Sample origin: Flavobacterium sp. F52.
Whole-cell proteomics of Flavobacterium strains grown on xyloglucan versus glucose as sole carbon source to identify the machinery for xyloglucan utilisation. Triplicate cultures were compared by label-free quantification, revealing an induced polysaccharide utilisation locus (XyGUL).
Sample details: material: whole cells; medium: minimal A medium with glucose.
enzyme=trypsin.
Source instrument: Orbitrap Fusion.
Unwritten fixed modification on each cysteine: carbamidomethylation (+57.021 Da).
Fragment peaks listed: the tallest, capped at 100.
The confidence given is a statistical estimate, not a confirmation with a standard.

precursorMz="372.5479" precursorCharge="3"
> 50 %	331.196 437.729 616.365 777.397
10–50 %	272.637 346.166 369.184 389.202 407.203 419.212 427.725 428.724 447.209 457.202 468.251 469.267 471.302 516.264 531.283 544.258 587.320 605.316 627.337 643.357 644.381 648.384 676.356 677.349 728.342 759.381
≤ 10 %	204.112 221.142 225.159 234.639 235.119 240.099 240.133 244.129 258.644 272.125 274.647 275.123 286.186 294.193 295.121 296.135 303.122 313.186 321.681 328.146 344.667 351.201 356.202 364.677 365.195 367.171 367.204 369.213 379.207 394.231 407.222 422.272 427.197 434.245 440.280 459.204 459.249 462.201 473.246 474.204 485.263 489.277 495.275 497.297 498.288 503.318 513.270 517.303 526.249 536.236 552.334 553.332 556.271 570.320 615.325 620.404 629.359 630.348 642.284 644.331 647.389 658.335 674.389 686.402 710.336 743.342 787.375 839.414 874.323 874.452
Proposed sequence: KLPTAHHPSK
Confidence: 99%
Mods: none
Elemental formula: C50H82N16O13
Intensity explained: 40%
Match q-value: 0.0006
Measured neutral mass: 1114.622 Da
Ions assigned:
225.16 b2-17
313.19 y3-18
331.20 y3
389.20 y7^2+
407.20 internal-PTAH
422.27 b4-18
428.72 y8-18^2+
437.73 y8^2+
440.28 b4
447.21 internal-TAHH
468.25 y4
485.26 b9^2+
544.26 internal-PTAHH
605.32 y5
648.38 b6
658.34 y6-18
676.36 y6
759.38 y7-18
777.40 y7
874.45 y8